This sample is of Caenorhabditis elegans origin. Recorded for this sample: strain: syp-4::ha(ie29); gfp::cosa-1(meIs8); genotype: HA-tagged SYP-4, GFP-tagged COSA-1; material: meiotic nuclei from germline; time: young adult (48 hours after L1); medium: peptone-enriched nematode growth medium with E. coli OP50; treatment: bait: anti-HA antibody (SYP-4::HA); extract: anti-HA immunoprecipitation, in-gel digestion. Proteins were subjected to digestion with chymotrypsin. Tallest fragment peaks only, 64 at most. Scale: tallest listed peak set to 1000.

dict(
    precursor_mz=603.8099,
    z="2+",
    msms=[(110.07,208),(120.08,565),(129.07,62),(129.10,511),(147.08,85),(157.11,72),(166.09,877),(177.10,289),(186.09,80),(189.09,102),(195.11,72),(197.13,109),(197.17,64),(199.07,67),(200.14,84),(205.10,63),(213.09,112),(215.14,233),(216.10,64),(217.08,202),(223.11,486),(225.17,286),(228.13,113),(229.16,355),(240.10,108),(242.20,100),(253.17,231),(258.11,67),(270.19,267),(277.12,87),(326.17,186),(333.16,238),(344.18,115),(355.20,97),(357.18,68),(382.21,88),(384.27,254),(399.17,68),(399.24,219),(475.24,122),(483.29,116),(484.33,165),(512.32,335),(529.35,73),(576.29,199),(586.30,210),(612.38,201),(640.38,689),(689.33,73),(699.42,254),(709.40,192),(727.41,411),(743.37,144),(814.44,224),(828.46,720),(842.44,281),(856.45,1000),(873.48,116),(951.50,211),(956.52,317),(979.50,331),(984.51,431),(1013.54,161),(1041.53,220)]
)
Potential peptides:
1. IREIQSEQGF, near certain
Mods: none; Elemental formula: C52H83N15O18; Error: +1.0 ppm; Matched intensity: 62%; Backbone bonds with an ion: 8 of 9; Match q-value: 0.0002; Peptide ends: one end was not made by the enzyme; Residues whose order the peaks leave open: I1-R2
Peak annotations: 166.09: y1 | 223.11: y2 | 270.19: b2 | 399.24: b3 | 512.32: b4 | 640.38: b5 | 727.41: b6 | 856.45: b7 | 984.51: b8 | 1041.53: b9 | 205.10: y2-H2O | 333.16: y3-H2O | 253.17: b2-NH3 | 382.21: b3-NH3 | 709.40: b6-H2O | 355.20: b6-H2O++ | 242.20: a2 | 484.33: a4 | 612.38: a5 | 699.42: a6 | 828.46: a7 | 956.52: a8 | 1013.54: a9 | 186.09: QG internal | 189.09: SE-CO internal | 199.07: SE-H2O internal | 216.10: QS internal | 217.08: SE internal | 240.10: EQ-H2O internal | 258.11: EQ internal | 120.08: imm F